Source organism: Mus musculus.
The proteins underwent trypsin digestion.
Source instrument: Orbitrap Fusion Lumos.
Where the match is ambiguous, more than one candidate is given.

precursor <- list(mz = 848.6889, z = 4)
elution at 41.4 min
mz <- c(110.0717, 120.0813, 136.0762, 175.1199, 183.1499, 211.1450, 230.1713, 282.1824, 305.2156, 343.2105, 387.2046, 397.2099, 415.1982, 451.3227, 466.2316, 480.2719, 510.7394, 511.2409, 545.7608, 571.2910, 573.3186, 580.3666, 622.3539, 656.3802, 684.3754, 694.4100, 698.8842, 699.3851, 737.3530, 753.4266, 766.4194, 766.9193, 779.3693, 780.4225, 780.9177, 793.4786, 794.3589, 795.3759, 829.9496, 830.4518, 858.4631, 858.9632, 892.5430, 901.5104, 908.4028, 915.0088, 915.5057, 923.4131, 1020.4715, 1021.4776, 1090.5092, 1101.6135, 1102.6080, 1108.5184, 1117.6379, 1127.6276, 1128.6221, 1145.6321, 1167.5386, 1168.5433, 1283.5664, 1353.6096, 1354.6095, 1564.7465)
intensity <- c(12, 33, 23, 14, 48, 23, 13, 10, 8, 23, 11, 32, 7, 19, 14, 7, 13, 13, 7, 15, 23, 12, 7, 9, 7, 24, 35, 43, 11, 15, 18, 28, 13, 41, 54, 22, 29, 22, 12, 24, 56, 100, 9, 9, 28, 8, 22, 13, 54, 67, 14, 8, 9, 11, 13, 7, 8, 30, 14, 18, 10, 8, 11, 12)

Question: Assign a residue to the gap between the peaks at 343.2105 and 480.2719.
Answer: The gap equals 137.0614 and corresponds to histidine (H), which has a residue mass of 137.0589.

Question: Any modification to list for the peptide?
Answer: Yes, it carries a TMTpro tag on the N-terminus and carbamidomethylation on C24.

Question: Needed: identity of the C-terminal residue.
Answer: R, that is, arginine.

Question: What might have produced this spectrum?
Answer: [TMTpro]-YREPPPTPPGYVGIPIADFPEGPC[Carbamidomethyl]HPAR, probability 0.99

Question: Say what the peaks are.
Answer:
m/z 110.0717: Imm-H
m/z 120.0813: Imm-F
m/z 136.0762: Imm-Y
m/z 175.1199: y1
m/z 282.1824: int PIA
m/z 305.2156: intact tag
m/z 343.2105: y3
m/z 397.2099: int PIAD
m/z 415.1982: int PPGY
m/z 480.2719: y4
m/z 510.7394: y9++
m/z 511.2409: y9++ isotope
m/z 571.2910: int PPGYVG
m/z 573.3186: b7++
m/z 698.8842: b10++
m/z 699.3851: b10++ isotope
m/z 737.3530: y6
m/z 753.4266: b3
m/z 780.4225: b11++
m/z 780.9177: b11++ isotope
m/z 829.9496: b12++
m/z 830.4518: b12++ isotope
m/z 858.4631: b13++
m/z 858.9632: b13++ isotope
m/z 915.0088: b14++
m/z 923.4131: y8
m/z 1020.4715: y9
m/z 1021.4776: y9 isotope
m/z 1117.6379: a7
m/z 1127.6276: b7-H2O
m/z 1128.6221: b7-NH3
m/z 1145.6321: b7
m/z 1167.5386: y10
m/z 1168.5433: y10 isotope
m/z 1353.6096: y12
m/z 1354.6095: y12 isotope

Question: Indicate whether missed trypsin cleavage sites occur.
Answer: Missed cleavage count: 1; located after R2.

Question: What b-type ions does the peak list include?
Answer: b3, b7, b10, b11, b12, b13 and b14.

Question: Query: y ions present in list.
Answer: y1, y3, y4, y6, y8, y9, y10 and y12.